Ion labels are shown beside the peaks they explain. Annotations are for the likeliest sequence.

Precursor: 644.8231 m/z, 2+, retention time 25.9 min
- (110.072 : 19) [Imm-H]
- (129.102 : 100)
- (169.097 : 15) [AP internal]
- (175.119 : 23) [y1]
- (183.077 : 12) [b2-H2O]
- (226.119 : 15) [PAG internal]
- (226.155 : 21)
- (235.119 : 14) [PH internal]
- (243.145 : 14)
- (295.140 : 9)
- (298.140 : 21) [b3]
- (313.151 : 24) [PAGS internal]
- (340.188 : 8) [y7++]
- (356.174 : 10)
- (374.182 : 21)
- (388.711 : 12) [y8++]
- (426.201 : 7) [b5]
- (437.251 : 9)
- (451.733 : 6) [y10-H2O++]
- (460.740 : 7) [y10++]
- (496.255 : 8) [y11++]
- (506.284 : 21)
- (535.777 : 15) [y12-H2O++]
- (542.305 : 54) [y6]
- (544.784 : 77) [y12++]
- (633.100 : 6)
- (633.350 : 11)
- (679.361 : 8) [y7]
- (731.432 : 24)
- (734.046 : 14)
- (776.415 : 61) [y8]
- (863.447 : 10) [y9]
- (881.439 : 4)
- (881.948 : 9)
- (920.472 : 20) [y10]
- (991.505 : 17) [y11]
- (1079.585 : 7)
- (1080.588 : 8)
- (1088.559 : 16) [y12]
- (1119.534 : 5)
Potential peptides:
- [Acetyl]-SAPAGSPHPAAGAR (prob. 0.99)
Calculated monoisotopic mass: 1287.6320 Da
Precursor mass error: -0.3 ppm
Bonds covered: 8 of 13
Protein: SEC24 homolog B, COPII coat complex component (Sec24b, Q80ZX0)
Protein positions: 2-15
Taxon: Mus musculus
Order not shown by the fragments: S1-A2, P9-A13

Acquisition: Species: Mus musculus. The sample: material: nuclear extract; extract: GFP-trap immunoprecipitate. Peptides were generated by digestion with trypsin. Precursors were fragmented using HCD; instrument: Q Exactive HF-X.